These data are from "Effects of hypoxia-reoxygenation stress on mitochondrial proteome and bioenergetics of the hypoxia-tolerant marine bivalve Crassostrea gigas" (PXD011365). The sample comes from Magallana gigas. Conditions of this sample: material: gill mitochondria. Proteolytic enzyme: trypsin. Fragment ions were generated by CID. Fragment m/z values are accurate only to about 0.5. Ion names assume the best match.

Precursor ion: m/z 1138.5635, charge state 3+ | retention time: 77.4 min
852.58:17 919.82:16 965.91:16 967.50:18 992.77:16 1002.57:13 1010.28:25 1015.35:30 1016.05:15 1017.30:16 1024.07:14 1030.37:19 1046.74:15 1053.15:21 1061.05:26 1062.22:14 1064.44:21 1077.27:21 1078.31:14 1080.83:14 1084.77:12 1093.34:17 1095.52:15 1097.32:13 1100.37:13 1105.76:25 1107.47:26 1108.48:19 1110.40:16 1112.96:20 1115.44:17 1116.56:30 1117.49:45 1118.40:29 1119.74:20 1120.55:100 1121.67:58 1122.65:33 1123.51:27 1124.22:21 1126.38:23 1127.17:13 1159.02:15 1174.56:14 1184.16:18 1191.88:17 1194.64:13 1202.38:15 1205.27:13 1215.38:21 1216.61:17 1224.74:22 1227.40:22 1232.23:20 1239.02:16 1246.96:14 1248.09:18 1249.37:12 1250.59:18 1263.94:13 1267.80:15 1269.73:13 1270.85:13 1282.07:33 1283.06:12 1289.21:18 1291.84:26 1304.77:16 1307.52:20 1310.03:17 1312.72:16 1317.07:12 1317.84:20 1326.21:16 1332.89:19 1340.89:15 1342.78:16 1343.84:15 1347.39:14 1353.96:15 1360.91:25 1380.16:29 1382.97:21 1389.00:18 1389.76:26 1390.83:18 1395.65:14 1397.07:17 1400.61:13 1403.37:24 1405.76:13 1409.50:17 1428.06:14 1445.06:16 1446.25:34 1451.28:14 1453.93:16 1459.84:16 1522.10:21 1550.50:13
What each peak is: y7 (852.58), y8 (967.50), y17++ (1010.28), b21++ (1117.49), b24++ (1282.07), y24++ (1360.91), b14 (1395.65), y26++ (1453.93)
Proposed peptide: (ac)-AGSIHEGPEFGVGDFVLLHDLTLDAFMENLK - very high, 99%
Modified residues: acetylation on the N-terminus
Calculated monoisotopic mass: 3412.6649 Da
Mass error: +1.1 ppm
Explained intensity: 10%
Bond coverage: 6 of 30
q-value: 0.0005
Precursor neutral mass: 3412.669 Da
Order not shown by the fragments: A1-H5, E6-G7, P8-D14, F15-L21, T22-L23, A25-K31